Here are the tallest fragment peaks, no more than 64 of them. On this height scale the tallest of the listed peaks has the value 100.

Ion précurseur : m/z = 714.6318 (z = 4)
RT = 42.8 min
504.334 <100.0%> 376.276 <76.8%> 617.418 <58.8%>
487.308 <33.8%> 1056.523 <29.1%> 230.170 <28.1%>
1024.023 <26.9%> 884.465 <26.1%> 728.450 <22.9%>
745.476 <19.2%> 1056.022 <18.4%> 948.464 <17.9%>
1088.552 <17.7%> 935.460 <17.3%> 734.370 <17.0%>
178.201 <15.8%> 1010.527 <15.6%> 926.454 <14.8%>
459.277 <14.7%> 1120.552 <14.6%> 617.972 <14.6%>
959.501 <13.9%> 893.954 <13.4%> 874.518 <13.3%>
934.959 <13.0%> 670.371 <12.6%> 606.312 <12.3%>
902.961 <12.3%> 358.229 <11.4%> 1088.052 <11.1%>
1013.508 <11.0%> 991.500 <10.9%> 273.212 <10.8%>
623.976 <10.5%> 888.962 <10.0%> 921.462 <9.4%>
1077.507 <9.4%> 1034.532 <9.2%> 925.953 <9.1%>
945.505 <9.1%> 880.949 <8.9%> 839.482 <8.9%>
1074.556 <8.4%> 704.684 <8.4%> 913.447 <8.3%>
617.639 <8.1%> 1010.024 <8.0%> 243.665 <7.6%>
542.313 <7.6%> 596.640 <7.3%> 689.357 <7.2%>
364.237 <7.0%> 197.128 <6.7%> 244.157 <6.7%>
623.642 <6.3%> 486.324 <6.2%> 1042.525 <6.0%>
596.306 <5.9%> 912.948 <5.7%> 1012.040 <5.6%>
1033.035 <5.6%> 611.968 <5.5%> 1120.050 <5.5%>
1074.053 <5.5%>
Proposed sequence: (+229.16)-QTM(+15.99)QVDEHARPQTTLEQLQK(+229.16)
Estimated confidence: almost certain, 99%
PTMs: a TMT 6/10/11-plex tag on the N-terminus, oxidation on M3 and a TMT 6/10/11-plex tag on K20 | Monoisotopic mass: 2854.5013 Da | Precursor error: -1.1 ppm | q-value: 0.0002 | Order not fixed by the main ion series: H8-T14
Annotated peaks: 230.170 (whole tag), 244.157 (y2-NH3++), 358.229 (b1+), 376.276 (y1+), 459.277 (b2+), 486.324 (y2-H2O+), 487.308 (y2-NH3+), 504.334 (y2+), 542.313 (b3-CH4SO+), 606.312 (b3+), 617.418 (y3+), 623.642 (b14+++), 623.976 (b14+++ M+1), 670.371 (b4-CH4SO+), 728.450 (y4-NH3+), 734.370 (b4+), 745.476 (y4+), 874.518 (y5+), 884.465 (b6-CH4SO+), 925.953 (b14-H2O++), 926.454 (b14-NH3++), 934.959 (b14++), 935.460 (b14++ M+1), 948.464 (b6+), 991.500 (b15++), 1012.040 (y15++), 1013.508 (b7-CH4SO+), 1056.022 (b16++), 1056.523 (b16++ M+1), 1077.507 (b7+), 1120.050 (b17++)

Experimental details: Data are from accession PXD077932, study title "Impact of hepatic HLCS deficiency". Species of origin: Mus musculus. The sample: run type: fraction series; material: liver; genotype: Hlcs floxed; time: 24 h fasted; tmt mix: eGFP-injected control and iCre-injected Hlcs liver knockout; fraction: 13. Proteolysis: trypsin. Measured on Orbitrap Fusion Lumos (HCD).